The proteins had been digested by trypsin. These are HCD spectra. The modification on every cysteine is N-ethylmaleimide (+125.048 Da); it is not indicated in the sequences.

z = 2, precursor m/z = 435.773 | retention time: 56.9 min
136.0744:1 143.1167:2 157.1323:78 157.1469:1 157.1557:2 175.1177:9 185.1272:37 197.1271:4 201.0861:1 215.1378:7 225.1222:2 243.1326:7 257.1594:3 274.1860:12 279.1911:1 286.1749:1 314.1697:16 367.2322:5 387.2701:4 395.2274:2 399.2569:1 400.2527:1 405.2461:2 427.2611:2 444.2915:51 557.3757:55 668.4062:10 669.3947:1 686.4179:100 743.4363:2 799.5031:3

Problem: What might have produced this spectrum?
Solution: ALELGIVR, probability 0.99

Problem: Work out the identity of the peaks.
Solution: 157.1323 a2, 175.1177 y1, 185.1272 b2, 215.1378 internal LE-CO, 225.1222 internal LE-H2O, 243.1326 internal LE, 257.1594 y2-NH3, 274.1860 y2, 279.1911 y5²⁺, 286.1749 a3, 314.1697 b3, 387.2701 y3, 400.2527 y7²⁺, 444.2915 y4, 557.3757 y5, 668.4062 y6-H2O, 669.3947 y6-NH3, 686.4179 y6, 799.5031 y7

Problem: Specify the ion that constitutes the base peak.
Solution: Peak m/z 686.4179 -> y6: the last 6 residues (ELGIVR), charge 1+.